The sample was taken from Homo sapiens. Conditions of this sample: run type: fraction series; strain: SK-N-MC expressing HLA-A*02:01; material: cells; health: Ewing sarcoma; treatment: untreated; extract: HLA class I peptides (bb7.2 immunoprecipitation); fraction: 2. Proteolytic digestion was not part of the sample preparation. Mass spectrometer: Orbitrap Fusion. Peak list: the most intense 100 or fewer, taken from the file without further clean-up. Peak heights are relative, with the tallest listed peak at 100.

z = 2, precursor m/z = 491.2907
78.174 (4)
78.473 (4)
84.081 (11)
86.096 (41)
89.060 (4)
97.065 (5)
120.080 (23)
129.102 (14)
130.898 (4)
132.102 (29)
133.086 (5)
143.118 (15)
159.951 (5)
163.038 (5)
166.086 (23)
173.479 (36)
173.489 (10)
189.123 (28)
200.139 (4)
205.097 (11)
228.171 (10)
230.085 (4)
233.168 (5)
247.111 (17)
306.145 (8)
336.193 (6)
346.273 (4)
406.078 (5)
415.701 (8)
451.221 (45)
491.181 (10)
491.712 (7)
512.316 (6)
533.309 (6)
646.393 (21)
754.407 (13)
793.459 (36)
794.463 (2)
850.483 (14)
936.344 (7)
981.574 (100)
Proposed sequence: KVFGTLFGL
P(correct): 98%
Close rivals: none
Molecular formula: C49H76N10O11 | Precursor mass error: -2.7 ppm | Matched intensity: 57% | Source protein: Acyl-coenzyme A diphosphatase FITM2 (FITM2, Q8N6M3) | Protein positions: 219-227 | Protein's organism: Homo sapiens
Peaks accounted for:
132.10: y1+
189.12: y2+
336.19: y3+
754.41: y7+
228.17: b2+
533.31: b5+
646.39: b6+
793.46: b7+
850.48: b8+
981.57: prec+
306.15: internal-FGT
84.08: immonium K-NH3
86.10: immonium L/I
120.08: immonium F
794.46: b7+ isotope